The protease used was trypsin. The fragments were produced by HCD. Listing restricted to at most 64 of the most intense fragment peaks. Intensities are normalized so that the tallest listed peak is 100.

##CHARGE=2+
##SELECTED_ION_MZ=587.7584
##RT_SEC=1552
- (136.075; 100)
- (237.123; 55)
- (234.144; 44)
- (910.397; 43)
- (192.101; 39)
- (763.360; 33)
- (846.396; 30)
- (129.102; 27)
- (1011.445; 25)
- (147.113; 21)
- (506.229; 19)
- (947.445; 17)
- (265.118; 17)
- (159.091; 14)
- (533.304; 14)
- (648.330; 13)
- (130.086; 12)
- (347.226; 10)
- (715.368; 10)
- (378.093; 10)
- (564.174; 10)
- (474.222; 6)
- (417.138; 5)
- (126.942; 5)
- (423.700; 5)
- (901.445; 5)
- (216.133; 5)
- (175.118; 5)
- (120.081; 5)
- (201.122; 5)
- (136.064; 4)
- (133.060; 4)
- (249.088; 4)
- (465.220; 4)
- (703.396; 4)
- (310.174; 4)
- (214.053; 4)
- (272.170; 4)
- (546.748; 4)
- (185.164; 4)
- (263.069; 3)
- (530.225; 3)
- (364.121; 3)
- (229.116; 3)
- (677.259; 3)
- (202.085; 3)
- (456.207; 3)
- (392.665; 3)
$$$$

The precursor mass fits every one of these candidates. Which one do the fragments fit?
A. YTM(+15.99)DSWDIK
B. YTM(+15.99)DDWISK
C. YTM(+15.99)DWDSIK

Answer: B

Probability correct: 0.99
Identified fragments: y1 +K (147.113), y2 +S (234.144), y3 +I (347.226), y4 +W (533.304), y5 +D (648.330), y6 +D (763.360), y7 +M(+15.99) (910.397), y8 +T (1011.445), y8^2 (506.229), b2 +YT (265.118), y1-H2O (129.102), y1-NH3 (130.086), y2-H2O (216.133), y7-CH4SO (846.396), y8-CH4SO (947.445), y8-CH4SO^2 (474.222), a2 (237.123), int IS (201.122), int TM(+15.99) (249.088), int M(+15.99)D (263.069), int M(+15.99)DD (378.093), int DDW (417.138), int DDWI (530.225), int M(+15.99)DDW (564.174), immonium Y (136.075), immonium W (159.091)